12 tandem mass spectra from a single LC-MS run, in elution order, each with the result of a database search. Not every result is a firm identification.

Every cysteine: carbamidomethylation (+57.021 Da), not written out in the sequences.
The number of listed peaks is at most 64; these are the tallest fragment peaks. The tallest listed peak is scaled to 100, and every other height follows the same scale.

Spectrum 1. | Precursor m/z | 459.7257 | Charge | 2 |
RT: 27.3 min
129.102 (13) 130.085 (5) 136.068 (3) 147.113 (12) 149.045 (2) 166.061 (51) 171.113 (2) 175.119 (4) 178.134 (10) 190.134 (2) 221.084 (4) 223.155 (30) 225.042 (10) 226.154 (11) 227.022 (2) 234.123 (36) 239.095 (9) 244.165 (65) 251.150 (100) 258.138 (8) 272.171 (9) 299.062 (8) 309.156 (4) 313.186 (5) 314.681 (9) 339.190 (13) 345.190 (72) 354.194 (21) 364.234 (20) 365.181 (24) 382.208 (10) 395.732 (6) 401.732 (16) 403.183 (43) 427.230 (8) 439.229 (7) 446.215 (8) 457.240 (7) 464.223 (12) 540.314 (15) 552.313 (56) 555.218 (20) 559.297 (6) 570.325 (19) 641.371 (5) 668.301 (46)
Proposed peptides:
#1 IHLGSS(+79.97)PK [highly likely, 85%]
#2 IHLGS(+79.97)SPK [less likely, 15%]
Localization is not certain.
Calculated monoisotopic mass: 917.4372 Da
Precursor mass error: -0.4 ppm
Backbone bonds with an ion: 5 of 7
Protein match: Kinetochore-associated protein DSN1 homolog (DSN1, Q9H410)
Order not fixed by the main ion series: G4-S6
Marked peaks (first sequence): 147.113 = y1, 244.165 = y2, 555.218 = y5, 668.301 = y6, 403.183 = y7++, 251.150 = b2, 364.234 = b3, 129.102 = y1-H2O, 130.085 = y1-NH3, 226.154 = y2-H2O, 313.186 = y3-H3PO4, 457.240 = y5-H3PO4, 570.325 = y6-H3PO4, 354.194 = y7-H3PO4++, 223.155 = a2, 171.113 = int(LG)

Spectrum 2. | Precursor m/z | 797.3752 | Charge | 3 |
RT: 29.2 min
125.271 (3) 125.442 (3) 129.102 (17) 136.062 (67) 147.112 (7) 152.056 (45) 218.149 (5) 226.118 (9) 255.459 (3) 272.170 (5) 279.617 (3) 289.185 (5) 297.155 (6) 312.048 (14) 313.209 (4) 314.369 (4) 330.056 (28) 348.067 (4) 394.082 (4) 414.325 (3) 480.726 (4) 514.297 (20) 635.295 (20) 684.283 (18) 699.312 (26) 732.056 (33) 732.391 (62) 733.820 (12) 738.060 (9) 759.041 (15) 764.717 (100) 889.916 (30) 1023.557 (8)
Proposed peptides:
#1 RRS(+79.97)S(+79.97)PSARPPDVPGQQPQAAK [about even, 45%]
#2 RRSS(+79.97)PS(+79.97)ARPPDVPGQQPQAAK [less likely, 35%]
#3 RRS(+79.97)SPS(+79.97)ARPPDVPGQQPQAAK [less likely, 10%]
Localization is not certain.
Protein match: E3 ubiquitin-protein ligase ZFP91 (ZFP91, Q96JP5)
Marked peaks (first sequence): 147.112 = y1, 218.149 = y2, 289.185 = y3, 514.297 = y5, 1023.557 = y10, 313.209 = b2, 684.283 = b11++, 733.820 = b12++, 129.102 = y1-H2O, 480.726 = b8-H3PO4++, 635.295 = b11-H3PO4++, 889.916 = b16-H3PO4++, 764.717 = precursor-H3PO4+++, 297.155 = int(PQA)

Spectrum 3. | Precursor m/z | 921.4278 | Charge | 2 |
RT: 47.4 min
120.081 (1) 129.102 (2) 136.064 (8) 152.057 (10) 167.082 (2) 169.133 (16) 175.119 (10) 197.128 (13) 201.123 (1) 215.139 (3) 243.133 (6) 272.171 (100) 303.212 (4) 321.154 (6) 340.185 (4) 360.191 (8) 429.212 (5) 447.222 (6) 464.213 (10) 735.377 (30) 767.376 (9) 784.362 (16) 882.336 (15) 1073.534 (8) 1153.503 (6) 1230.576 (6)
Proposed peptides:
#1 LEPVYS(+79.97)PPGSPPPGDPR [about even, 50%]
#2 LEPVYSPPGS(+79.97)PPPGDPR [less likely, 30%]
#3 LEPVY(+79.97)SPPGSPPPGDPR [less likely, 5%]
Localization is not certain.
Protein match: Ribosomal protein S6 kinase alpha-4 (RPS6KA4, O75676)
Marked peaks (first sequence): 175.119 = y1, 272.171 = y2, 735.377 = y7, 1073.534 = y11, 243.133 = b2, 340.185 = b3, 215.139 = a2, 169.133 = int(PV-CO), 197.128 = int(PV), 360.191 = int(PVY), 464.213 = int(PPPGD)

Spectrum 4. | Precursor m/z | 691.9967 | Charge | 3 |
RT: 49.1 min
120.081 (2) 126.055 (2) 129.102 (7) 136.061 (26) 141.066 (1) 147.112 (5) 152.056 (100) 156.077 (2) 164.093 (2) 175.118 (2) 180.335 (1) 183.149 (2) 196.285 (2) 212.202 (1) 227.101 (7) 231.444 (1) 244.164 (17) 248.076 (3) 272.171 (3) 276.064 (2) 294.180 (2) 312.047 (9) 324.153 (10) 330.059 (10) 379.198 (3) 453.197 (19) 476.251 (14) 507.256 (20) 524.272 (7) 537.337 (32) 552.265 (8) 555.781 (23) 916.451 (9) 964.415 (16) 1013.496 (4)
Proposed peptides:
#1 EGPEPPEEVPPPTT(+79.97)PPVPK [more likely than not, 70%]
#2 EGPEPPEEVPPPT(+79.97)TPPVPK [less likely, 15%]
Localization is not certain.
Protein match: Protein PRRC2A (PRRC2A, P48634)
Marked peaks (first sequence): 147.112 = y1, 244.164 = y2, 537.337 = y5, 916.451 = y8, 1013.496 = y9, 507.256 = y9++, 555.781 = y10++, 964.415 = b9, 129.102 = y1-H2O, 294.180 = int(VPP), 324.153 = int(PEP), 453.197 = int(EPPE), 552.265 = int(PPEEV)

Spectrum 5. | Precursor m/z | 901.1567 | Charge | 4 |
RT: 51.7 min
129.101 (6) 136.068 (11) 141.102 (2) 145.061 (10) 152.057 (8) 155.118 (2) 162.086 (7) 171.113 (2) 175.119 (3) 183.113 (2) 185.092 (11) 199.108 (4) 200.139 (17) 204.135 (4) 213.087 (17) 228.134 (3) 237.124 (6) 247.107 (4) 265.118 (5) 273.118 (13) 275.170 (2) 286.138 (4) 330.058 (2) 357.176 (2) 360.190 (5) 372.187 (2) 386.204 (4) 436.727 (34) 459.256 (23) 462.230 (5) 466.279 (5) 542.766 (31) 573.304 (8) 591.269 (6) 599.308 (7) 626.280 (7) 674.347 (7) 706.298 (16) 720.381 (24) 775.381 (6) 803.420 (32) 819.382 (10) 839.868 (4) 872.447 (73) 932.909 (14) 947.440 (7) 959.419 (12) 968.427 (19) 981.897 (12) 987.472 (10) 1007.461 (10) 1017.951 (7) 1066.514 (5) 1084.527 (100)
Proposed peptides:
#1 YTLENKEEGS(+79.97)LSDTEADAVSGQLPDPTTNPSAGK [about even, 40%]
#2 YTLENKEEGSLS(+79.97)DTEADAVSGQLPDPTTNPSAGK [less likely, 35%]
#3 YTLENKEEGSLSDT(+79.97)EADAVSGQLPDPTTNPSAGK [less likely, 15%]
Localization is not certain.
Protein match: Leucine-rich repeat-containing protein 47 (LRRC47, Q8N1G4)
Marked peaks (first sequence): 204.135 = y2, 275.170 = y3, 459.256 = y5, 573.304 = y6, 674.347 = y7, 872.447 = y9, 436.727 = y9++, 987.472 = y10, 1084.527 = y11, 542.766 = y11++, 599.308 = y12++, 265.118 = b2, 1007.461 = b8, 981.897 = b17++, 129.101 = y1-H2O, 1066.514 = y11-H2O, 247.107 = b2-H2O, 360.190 = b3-H2O, 839.868 = b15-H3PO4++, 932.909 = b17-H3PO4++, 968.427 = b18-H3PO4++, 1017.951 = b19-H3PO4++, 237.124 = a2, 145.061 = int(SG), 171.113 = int(AV), 185.092 = int(PS), 199.108 = int(PT), 213.087 = int(PD), 273.118 = int(SGQ), 286.138 = int(DAV), 357.176 = int(LEN), 372.187 = int(ENK), 386.204 = int(SGQL), 626.280 = int(PDPTTN)

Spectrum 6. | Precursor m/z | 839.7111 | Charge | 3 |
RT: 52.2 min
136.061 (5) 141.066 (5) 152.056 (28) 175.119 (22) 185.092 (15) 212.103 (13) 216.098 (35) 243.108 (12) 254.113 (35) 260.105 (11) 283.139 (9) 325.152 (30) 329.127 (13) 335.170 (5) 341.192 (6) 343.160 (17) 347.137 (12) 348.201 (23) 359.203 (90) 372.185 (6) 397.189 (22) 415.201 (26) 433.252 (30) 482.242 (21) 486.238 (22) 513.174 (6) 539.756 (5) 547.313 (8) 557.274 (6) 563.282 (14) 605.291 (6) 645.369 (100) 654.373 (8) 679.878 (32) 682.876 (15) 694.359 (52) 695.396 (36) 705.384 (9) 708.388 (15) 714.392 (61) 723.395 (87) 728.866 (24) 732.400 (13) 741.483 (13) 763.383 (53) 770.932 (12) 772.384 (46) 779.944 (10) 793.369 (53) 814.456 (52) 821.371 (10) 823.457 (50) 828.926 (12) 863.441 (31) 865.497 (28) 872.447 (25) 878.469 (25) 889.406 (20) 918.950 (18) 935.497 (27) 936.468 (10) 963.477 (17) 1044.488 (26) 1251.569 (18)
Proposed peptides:
#1 AGMSSNQSISS(+79.97)PVLDAVPRT(+79.97)PSR [highly likely, 95%]
Calculated monoisotopic mass: 2516.1132 Da
Precursor mass error: -0.7 ppm
Backbone bonds with an ion: 9 of 22
Protein match: Serine/arginine repetitive matrix protein 2 (SRRM2, Q9UQ35)
Order not fixed by the main ion series: A1-M3, S5-I9, S10-S11, P12-L14, A16-V17, P18-T20, P21-S22
Marked peaks: 175.119 = y1, 359.203 = y3, 793.369 = y6, 397.189 = y6++, 963.477 = y8, 482.242 = y8++, 539.756 = y9++, 694.359 = y12++, 821.371 = y14++, 260.105 = b3, 347.137 = b4, 341.192 = y3-H2O, 695.396 = y6-H3PO4, 348.201 = y6-H3PO4++, 865.497 = y8-H3PO4, 433.252 = y8-H3PO4++, 547.313 = y10-H3PO4++, 645.369 = y12-H3PO4++, 728.866 = y13-H3PO4++, 772.384 = y14-H3PO4++, 828.926 = y15-H3PO4++, 872.447 = y16-H3PO4++, 936.468 = y17-H3PO4++, 329.127 = b4-H2O, 185.092 = int(PS), 216.098 = int(QS), 243.108 = int(NQ)

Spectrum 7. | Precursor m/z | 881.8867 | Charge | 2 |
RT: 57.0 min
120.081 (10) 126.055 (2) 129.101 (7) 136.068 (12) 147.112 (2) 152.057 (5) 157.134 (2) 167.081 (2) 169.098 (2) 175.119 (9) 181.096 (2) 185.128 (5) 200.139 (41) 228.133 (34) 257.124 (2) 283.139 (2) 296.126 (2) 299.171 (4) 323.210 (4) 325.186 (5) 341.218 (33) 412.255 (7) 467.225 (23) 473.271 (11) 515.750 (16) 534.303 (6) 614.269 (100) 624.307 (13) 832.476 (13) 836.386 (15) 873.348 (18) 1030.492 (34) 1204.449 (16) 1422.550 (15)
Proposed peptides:
#1 NLIAFSEDGSDPY(+79.97)VR [almost certain, 98%]
Calculated monoisotopic mass: 1761.7611 Da
Precursor mass error: -1.3 ppm
Backbone bonds with an ion: 7 of 14
Protein match: Extended synaptotagmin-2 (ESYT2, A0FGR8)
Order not fixed by the main ion series: N1-L2, S6-D8, G9-D11, P12-V14
Marked peaks: 175.119 = y1, 614.269 = y4, 873.348 = y7, 1204.449 = y10, 1422.550 = y12, 228.133 = b2, 341.218 = b3, 412.255 = b4, 323.210 = b3-H2O, 200.139 = a2, 157.134 = int(IA-CO), 185.128 = int(IA), 120.081 = imm F

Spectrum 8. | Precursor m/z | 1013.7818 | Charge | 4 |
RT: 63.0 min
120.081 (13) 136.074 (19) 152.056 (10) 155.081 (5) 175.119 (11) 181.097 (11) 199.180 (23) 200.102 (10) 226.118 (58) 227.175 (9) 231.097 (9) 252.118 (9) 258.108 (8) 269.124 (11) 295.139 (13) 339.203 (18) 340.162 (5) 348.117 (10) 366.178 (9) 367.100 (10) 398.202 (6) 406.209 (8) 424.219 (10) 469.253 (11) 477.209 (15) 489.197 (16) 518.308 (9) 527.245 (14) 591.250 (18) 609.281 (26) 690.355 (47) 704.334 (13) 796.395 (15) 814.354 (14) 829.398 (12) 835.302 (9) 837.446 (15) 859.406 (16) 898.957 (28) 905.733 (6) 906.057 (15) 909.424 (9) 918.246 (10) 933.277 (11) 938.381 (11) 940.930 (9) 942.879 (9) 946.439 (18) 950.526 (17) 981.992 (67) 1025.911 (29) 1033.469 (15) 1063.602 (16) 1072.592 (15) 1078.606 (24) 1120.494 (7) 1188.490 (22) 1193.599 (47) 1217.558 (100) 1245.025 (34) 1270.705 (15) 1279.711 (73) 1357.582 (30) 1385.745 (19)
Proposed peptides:
#1 QAS(+79.97)PQNLGTPGLLHPQTSPLLHSLVGQHILSVQQFTK [more likely than not, 75%]
#2 QASPQNLGT(+79.97)PGLLHPQTSPLLHSLVGQHILSVQQFTK [less likely, 5%]
#3 another sequence or form [less likely, 20%]
Localization is not certain.
Protein match: Multifunctional protein CAD (CAD, P27708)
Marked peaks (first sequence): 837.446 = y7, 950.526 = y8, 1063.602 = y9, 1385.745 = y12, 1279.711 = y23++, 1025.911 = y28+++, 1078.606 = y30+++, 200.102 = b2, 367.100 = b3, 796.395 = b15++, 1270.705 = y23-H2O++, 269.124 = b3-H3PO4, 366.178 = b4-H3PO4, 340.162 = int(PQN), 518.308 = int(PGLLH), 120.081 = imm F

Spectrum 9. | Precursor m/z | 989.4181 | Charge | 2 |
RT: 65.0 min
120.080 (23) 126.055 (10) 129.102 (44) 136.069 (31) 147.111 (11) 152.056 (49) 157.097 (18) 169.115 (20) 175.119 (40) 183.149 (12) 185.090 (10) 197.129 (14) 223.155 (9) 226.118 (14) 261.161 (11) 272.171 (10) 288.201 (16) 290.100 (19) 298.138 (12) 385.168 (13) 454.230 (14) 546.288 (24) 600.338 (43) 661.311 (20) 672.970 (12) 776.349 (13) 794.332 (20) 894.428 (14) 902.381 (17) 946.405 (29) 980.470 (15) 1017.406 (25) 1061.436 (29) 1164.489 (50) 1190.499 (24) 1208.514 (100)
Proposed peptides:
#1 GVSDSLLFDTS(+79.97)DDEELR [more likely than not, 65%]
#2 GVSDSLLFDT(+79.97)SDDEELR [less likely, 30%]
Localization is not certain.
Protein match: Fasciculation and elongation protein zeta-2 (FEZ2, Q9UHY8)
Marked peaks (first sequence): 175.119 = y1, 288.201 = y2, 546.288 = y4, 661.311 = y5, 776.349 = y6, 157.097 = b2, 946.405 = y8-H3PO4, 1061.436 = y9-H3PO4, 1208.514 = y10-H3PO4, 902.381 = y15-H2O++, 226.118 = b3-H2O, 129.102 = a2, 261.161 = int(LF), 290.100 = int(SDS), 120.080 = imm F

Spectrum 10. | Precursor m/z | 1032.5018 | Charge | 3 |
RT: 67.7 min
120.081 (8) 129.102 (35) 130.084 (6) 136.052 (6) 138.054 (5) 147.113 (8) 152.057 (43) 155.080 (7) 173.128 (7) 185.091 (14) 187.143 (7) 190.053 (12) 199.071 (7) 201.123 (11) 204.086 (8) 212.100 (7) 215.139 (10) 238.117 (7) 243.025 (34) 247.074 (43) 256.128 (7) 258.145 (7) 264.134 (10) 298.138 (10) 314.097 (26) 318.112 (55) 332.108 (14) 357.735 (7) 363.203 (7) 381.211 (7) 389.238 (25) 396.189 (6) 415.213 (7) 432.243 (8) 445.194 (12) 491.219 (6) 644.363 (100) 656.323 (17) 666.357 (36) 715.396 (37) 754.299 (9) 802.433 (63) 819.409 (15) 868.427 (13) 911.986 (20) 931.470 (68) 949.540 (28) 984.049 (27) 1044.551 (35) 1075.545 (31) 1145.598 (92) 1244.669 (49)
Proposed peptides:
#1 DSELKT(+79.97)PPS(+79.97)VGPPSVTVVTLESAPSALEK [about even, 60%]
#2 DSELKT(+79.97)PPSVGPPS(+79.97)VTVVTLESAPSALEK [less likely, 20%]
#3 DSELKT(+79.97)PPSVGPPSVT(+79.97)VVTLESAPSALEK [less likely, 5%]
#4 another sequence or form [less likely, 15%]
Localization is not certain.
Protein match: Msx2-interacting protein (SPEN, Q96T58)
Marked peaks (first sequence): 147.113 = y1, 389.238 = y3, 644.363 = y6, 715.396 = y7, 802.433 = y8, 931.470 = y9, 1044.551 = y10, 1145.598 = y11, 1244.669 = y12, 332.108 = b3, 445.194 = b4, 754.299 = b6, 129.102 = y1-H2O, 130.084 = y1-NH3, 258.145 = y2-H2O, 314.097 = b3-H2O, 656.323 = b6-H3PO4, 155.080 = int(GP), 173.128 = int(VT-CO), 185.091 = int(PS), 187.143 = int(TL-CO), 201.123 = int(VT), 215.139 = int(TL), 238.117 = int(SAP-H2O), 256.128 = int(SAP), 381.211 = int(PPSV)

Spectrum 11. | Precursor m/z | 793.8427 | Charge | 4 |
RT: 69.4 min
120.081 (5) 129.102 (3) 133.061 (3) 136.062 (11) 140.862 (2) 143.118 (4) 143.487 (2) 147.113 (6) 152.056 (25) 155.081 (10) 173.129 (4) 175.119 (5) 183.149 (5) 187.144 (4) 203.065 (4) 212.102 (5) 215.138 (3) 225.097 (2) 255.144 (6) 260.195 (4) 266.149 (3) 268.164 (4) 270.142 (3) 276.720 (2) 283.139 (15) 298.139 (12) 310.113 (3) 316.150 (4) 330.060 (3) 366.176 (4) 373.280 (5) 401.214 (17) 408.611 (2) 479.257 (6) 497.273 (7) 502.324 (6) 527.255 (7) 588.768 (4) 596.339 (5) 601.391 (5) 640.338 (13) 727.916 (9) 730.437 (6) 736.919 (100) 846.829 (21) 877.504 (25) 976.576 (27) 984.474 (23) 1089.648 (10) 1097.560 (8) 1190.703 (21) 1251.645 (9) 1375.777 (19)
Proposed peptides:
#1 DSLLDGHFVLATLSDTDSHS(+79.97)QDLGS(+79.97)PER [less likely, 25%]
#2 DSLLDGHFVLATLS(+79.97)DTDSHSQDLGS(+79.97)PER [less likely, 25%]
#3 DSLLDGHFVLATLSDTDS(+79.97)HSQDLGS(+79.97)PER [less likely, 25%]
#4 DSLLDGHFVLATLSDT(+79.97)DSHSQDLGS(+79.97)PER [less likely, 10%]
Localization is not certain.
Protein match: Cell cycle checkpoint control protein RAD9A (RAD9A, Q99638)
Marked peaks (first sequence): 175.119 = y1, 401.214 = y3, 203.065 = b2, 316.150 = b3, 984.474 = b9, 1097.560 = b10, 527.255 = y5-H3PO4, 640.338 = y6-H3PO4, 846.829 = y15-H3PO4++, 298.139 = b3-H2O, 1251.645 = b12-H2O, 310.113 = int(DGH), 120.081 = imm F

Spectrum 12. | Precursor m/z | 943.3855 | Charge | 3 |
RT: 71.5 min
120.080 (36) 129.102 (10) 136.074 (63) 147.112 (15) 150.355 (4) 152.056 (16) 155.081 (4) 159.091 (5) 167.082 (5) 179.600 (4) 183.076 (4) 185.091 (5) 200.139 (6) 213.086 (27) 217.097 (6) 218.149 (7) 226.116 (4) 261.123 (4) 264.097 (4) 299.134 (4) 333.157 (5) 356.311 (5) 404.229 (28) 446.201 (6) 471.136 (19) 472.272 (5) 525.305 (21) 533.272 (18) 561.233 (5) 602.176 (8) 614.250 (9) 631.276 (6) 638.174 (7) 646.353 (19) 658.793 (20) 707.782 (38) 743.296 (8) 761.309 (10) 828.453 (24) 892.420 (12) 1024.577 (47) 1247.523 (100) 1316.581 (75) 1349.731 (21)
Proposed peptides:
#1 EADPSNFANFSAYPS(+79.97)EEDMIEWAK [highly likely, 90%]
Calculated monoisotopic mass: 2827.1361 Da
Precursor mass error: -0.5 ppm
Backbone bonds with an ion: 8 of 23
Protein match: Epidermal growth factor receptor substrate 15 (EPS15, P42566)
Order not fixed by the main ion series: E1-F7, A8-Y13, P14-E17, D18-M19
Marked peaks: 147.112 = y1, 218.149 = y2, 404.229 = y3, 533.272 = y4, 646.353 = y5, 892.420 = y7, 707.782 = y11++, 761.309 = b7, 129.102 = y1-H2O, 200.139 = y2-H2O, 1316.581 = y11-H3PO4, 658.793 = y11-H3PO4++, 183.076 = b2-H2O, 743.296 = b7-H2O, 167.082 = int(PS-H2O), 185.091 = int(PS), 213.086 = int(DP), 261.123 = int(YP), 299.134 = int(PSN), 333.157 = int(NFA), 446.201 = int(PSNF), 638.174 = int(PS(+79.97)EED), 120.080 = imm F, 136.074 = imm Y, 159.091 = imm W

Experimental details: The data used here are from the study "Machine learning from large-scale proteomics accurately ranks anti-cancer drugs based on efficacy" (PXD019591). The sample comes from Homo sapiens. Experimental condition: material: cancer cell line. The sample was digested using trypsin. These spectra were measured on Q Exactive Plus.